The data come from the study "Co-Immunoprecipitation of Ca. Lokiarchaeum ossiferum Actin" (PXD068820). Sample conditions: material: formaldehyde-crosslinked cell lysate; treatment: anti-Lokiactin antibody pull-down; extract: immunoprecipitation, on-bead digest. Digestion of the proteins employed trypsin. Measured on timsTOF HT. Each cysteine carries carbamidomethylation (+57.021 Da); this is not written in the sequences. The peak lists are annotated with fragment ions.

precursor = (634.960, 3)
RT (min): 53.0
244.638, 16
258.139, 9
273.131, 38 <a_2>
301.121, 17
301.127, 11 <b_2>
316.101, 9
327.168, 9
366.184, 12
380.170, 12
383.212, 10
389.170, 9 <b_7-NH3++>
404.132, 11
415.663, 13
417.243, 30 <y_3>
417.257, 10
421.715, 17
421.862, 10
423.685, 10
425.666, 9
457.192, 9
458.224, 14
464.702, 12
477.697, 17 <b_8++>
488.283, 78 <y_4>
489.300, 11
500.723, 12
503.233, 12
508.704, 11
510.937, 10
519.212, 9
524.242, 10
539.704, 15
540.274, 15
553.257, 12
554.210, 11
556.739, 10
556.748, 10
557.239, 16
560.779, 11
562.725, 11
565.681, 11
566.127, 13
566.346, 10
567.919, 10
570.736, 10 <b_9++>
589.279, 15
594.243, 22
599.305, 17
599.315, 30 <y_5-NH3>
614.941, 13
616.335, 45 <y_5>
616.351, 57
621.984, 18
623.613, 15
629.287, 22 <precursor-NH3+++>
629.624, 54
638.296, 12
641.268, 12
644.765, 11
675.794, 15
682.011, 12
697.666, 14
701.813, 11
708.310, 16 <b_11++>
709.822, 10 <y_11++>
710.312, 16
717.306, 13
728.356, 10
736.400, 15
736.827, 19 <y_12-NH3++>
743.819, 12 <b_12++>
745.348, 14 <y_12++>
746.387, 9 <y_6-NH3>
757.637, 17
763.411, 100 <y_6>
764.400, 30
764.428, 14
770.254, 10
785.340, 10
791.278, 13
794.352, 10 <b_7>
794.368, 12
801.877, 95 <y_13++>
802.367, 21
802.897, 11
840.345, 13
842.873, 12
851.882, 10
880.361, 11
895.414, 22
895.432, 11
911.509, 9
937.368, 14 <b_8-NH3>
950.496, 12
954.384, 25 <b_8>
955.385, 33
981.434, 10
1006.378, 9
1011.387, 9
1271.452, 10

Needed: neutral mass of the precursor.
Taking the proton mass 1.00728 off the m/z and then multiplying by 3 gives 1901.858 Da.

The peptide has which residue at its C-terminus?
R (arginine).

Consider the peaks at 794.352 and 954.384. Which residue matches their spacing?
The two peaks differ by 160.032; this matches cysteine (C) with carbamidomethylation, residue mass 160.031.

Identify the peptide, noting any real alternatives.
1. NWLAHDGCWFQAIER: 99%

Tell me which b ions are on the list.
b2, b7, b8, b9, b11 and b12.

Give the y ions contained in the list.
y3, y4, y5, y6, y11, y12 and y13.

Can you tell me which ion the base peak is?
m/z 763.411 = y_6; the last 6 residues (FQAIER), charge 1+.